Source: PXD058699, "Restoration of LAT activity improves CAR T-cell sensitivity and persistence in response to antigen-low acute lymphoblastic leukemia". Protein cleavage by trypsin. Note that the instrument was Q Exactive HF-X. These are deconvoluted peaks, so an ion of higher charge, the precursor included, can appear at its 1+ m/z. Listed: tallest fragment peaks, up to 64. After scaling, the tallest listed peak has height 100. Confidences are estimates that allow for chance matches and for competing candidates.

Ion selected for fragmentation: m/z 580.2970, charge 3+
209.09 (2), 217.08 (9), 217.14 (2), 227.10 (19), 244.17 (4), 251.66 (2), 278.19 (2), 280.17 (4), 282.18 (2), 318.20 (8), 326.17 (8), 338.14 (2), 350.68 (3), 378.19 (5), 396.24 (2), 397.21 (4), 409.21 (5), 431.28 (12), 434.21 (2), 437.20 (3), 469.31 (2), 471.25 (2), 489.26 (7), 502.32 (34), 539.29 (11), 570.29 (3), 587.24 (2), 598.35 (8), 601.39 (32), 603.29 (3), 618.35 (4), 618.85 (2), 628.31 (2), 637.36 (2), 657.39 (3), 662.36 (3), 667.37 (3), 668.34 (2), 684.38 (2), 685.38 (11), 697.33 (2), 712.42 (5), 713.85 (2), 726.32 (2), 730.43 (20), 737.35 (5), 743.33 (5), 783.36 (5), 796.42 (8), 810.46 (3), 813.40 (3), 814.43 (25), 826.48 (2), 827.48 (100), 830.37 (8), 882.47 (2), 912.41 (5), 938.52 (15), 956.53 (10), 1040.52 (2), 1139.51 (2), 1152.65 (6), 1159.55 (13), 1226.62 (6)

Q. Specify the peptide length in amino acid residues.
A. A total of 15 residues.

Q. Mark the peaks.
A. 318.20 y2, 431.28 y3, 502.32 y4, 251.66 y4++, 601.39 y5, 730.43 y6, 827.48 y7, 956.53 y8, 1152.65 y10, 217.08 b2, 587.24 b5, 783.36 b7, 912.41 b8, 712.42 y6-H2O, 810.46 y7-NH3, 938.52 y8-H2O, 618.35 y11-H3PO4++, 489.26 b5-H3PO4, 685.38 b7-H3PO4, 814.43 b8-H3PO4, 1040.52 b10-H3PO4, 662.36 b13-H3PO4++, 209.09 internal-EP-H2O, 227.10 internal-EP, 326.17 internal-PVE, 397.21 internal-PEVA

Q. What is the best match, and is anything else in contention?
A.
1. DTGK[+4.0251]T[+79.9663]PVEPEVAIHR[+6.0201] | 98%

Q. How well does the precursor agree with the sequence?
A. The calculated value is m/z 580.2971, and the resulting error is -0.2 ppm.

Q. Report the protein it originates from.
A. Small ribosomal subunit protein uS10 (RPS20, P60866), residues 5 to 19.